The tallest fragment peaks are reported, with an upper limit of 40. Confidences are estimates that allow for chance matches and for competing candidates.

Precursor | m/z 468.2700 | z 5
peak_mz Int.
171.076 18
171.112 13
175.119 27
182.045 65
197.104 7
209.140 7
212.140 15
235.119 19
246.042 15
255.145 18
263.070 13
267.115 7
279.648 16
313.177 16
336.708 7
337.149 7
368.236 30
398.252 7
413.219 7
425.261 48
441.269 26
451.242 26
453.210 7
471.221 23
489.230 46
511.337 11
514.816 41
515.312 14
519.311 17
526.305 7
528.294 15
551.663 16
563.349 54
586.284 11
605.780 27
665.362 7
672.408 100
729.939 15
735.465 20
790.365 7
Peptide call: KDASSPVPPPHVPPPVPPLRPR
Est. probability: 0.90
PTMs: none
Monoisotopic mass: 2336.3117 Da
Precursor mass error: +0.8 ppm
Protein: Sorbin and SH3 domain-containing protein 2 (SORBS2, O94875)
Location: 162-183
Observed mass: 2336.314 Da
Residues the ladder does not order: K1-S5, P10-V12, P14-V16, P17-P21
What each peak is: 175.119 -> y1+, 255.145 -> y2-NH3+, 368.236 -> y6++, 471.221 -> b5-H2O+, 489.230 -> b5+, 514.816 -> y9++, 519.311 -> y14+++, 528.294 -> internal PPPHV, 551.663 -> y15+++, 563.349 -> y10++, 586.284 -> b6+, 729.939 -> y13++, 735.465 -> y6+

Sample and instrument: Source organism: Homo sapiens. Tandem mass spectra were obtained by HCD.